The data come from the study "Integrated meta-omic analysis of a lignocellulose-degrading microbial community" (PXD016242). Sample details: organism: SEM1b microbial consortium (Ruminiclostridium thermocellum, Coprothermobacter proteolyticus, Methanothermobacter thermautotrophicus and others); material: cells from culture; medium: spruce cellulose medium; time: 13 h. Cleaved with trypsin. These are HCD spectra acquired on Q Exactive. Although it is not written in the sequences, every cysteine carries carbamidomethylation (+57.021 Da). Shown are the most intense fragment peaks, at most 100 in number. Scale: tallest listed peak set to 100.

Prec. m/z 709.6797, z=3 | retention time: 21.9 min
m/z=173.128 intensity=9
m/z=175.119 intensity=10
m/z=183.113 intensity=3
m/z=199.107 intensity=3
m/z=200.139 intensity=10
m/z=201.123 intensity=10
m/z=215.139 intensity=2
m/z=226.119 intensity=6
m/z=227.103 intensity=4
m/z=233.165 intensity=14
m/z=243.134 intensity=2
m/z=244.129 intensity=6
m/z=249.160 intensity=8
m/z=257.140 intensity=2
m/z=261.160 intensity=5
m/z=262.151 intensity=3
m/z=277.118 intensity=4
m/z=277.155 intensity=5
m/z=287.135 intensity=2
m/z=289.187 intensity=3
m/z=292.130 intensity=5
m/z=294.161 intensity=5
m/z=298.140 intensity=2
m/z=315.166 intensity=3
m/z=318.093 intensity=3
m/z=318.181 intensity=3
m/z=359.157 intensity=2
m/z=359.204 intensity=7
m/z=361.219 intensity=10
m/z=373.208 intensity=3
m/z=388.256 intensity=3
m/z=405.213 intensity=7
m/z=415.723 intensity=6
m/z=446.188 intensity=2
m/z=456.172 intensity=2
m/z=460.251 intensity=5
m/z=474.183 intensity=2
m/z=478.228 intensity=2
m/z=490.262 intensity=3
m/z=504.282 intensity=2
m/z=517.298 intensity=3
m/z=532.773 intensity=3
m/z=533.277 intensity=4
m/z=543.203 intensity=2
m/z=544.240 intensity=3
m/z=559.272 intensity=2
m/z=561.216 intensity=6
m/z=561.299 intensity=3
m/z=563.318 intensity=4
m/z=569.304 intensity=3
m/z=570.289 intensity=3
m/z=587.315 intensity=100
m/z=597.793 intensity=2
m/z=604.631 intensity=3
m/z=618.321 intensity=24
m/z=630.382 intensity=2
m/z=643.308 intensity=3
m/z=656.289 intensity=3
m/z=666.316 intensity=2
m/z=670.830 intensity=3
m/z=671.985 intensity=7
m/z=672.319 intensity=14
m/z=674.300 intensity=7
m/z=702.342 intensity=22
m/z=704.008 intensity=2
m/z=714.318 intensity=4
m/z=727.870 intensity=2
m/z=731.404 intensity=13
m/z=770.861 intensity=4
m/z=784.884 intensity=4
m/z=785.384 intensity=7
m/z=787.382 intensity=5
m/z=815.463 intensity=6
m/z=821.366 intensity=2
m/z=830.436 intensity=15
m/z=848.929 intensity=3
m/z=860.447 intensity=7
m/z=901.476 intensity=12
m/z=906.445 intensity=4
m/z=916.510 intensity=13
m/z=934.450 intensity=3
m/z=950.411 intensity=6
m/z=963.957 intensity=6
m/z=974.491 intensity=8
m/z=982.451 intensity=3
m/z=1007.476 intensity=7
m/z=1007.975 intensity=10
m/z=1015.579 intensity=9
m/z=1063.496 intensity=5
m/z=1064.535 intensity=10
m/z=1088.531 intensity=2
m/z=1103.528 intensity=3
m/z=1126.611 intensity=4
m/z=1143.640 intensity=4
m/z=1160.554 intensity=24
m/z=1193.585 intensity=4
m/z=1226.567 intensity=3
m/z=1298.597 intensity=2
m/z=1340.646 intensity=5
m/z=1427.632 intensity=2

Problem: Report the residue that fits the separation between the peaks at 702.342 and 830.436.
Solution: The difference is 128.094, which corresponds to lysine (K), residue mass 128.095.

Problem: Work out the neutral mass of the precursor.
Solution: Result 2126.017 Da; calc: (m/z − 1.00728) × 3.

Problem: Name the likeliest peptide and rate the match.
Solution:
- ISDDKDIFEYAKDPEVSR (prob. 99%)

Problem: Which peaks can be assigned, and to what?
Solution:
y(1) +R: 175.119
y(2) +S: 262.151
y(3) +V: 361.219
y(4) +E: 490.262
y(5) +P: 587.315
y(5)++: 294.161
y(6) +D: 702.342
y(7) +K: 830.436
y(7)++: 415.723
y(8) +A: 901.476
y(9) +Y: 1064.535
y(9)++: 532.773
y(10) +E: 1193.585
y(11) +F: 1340.646
y(11)++: 670.830
y(13)++ +DI: 784.884
y(14)++ +K: 848.929
y(15)++ +D: 906.445
y(15)+++: 604.631
y(16)++ +D: 963.957
y(17)++ +S: 1007.476
y(17)+++: 671.985
b(2) +IS: 201.123
b(5) +DDK: 559.272
b(6) +D: 674.300
b(7) +I: 787.382
b(8) +F: 934.450
b(9) +E: 1063.496
b(10) +Y: 1226.567
b(13)++ +AKD: 770.861
y(5)-H2O: 569.304
y(5)-NH3: 570.289
b(2)-H2O: 183.113
b(3)-H2O: 298.140
b(6)-H2O: 656.289
a(2): 173.128
parent-NH3+++: 704.008
int PE-CO: 199.107
int AK: 200.139
int PE: 227.103
int IF-CO: 233.165
int DK: 244.129
int IF: 261.160
int FE: 277.118
int AKD: 315.166
int SDD: 318.093
int DDK: 359.157
int SDDK: 446.188
int DDKD: 474.183
int YAKD: 478.228
int KDIF: 504.282
y(9)++ iso1: 533.277
y(17)+++ iso1: 672.319
y(13)++ iso1: 785.384
y(17)++ iso1: 1007.975